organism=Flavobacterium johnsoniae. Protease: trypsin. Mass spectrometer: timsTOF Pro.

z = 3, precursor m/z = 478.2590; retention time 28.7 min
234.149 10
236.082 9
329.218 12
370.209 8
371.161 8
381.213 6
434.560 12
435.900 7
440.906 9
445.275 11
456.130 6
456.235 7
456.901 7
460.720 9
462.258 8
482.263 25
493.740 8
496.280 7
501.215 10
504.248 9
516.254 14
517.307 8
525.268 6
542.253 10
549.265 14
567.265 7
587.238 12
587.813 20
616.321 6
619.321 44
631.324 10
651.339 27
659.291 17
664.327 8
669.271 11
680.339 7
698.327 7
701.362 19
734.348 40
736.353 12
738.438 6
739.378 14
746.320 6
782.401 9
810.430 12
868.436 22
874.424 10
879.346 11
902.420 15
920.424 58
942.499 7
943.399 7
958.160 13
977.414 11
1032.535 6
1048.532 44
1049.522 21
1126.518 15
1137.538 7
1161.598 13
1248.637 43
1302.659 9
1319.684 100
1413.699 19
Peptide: LASLKWDHTFSK
Estimated confidence: almost certain
Formula: C67H101N17O18
Calculated monoisotopic mass: 1431.7510 Da
Precursor error: +2.9 ppm
Matched intensity: 50%
Bond coverage: 10 of 11
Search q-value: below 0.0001
Source protein: TonB-dependent receptor, plug (Fjoh_1438, A5FJZ8)
Taxon: Flavobacterium johnsoniae
Observed mass: 1431.755 Da
Residues the ladder does not order: S11-K12
Peak annotations:
234.149,y2
381.213,y3
482.263,y4
619.321,y5
734.348,y6
920.424,y7
460.720,y7(2+)
1048.532,y8
1161.598,y9
1248.637,y10
1319.684,y11
902.420,y7-18
516.254,y8-17(2+)
616.321,y10-17(2+)
1302.659,y11-17
651.339,y11-18(2+)
329.218,int. SLK
567.265,int. KWDH